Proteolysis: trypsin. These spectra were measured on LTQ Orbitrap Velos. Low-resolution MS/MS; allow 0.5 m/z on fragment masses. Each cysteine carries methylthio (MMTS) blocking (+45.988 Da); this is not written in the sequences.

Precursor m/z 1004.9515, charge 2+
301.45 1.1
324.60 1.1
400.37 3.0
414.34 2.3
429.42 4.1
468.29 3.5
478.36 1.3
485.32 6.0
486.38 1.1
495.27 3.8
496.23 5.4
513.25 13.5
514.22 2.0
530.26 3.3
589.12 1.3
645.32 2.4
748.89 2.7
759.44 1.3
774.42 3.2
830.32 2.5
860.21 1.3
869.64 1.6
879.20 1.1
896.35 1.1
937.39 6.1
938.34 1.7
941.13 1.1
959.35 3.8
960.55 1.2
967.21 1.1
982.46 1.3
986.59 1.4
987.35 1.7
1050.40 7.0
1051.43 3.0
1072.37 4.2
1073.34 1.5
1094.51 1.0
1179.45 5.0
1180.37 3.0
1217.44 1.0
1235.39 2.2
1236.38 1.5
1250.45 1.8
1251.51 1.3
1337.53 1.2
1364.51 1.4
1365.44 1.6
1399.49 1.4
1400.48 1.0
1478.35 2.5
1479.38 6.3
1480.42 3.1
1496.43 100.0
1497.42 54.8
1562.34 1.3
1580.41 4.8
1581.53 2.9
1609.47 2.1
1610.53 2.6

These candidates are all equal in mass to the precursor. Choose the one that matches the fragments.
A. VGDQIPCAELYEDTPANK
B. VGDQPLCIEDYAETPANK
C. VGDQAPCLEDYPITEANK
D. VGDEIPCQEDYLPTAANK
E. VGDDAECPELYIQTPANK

Select A (VGDQIPCAELYEDTPANK). Matching b and y ions: 23 for A, 10 for B, 7 for C, 2 for D and 6 for E.

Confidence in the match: very strong, 99%
Fragment annotation: b4 = 400.37; y4 = 429.42; a5 = 485.32; b5-H2O = 495.27; b5-NH3 = 496.23; b5 = 513.25; b5 isotope = 514.22; y5 = 530.26; y6 = 645.32; y13^2+ = 748.89; y7 = 774.42; b8 = 830.32; y8 = 937.39; y8 isotope = 938.34; b9 = 959.35; y9 = 1050.40; y9 isotope = 1051.43; b10 = 1072.37; b10 isotope = 1073.34; y10 = 1179.45; y10 isotope = 1180.37; b11 = 1235.39; b11 isotope = 1236.38; y13 = 1496.43; y13 isotope = 1497.42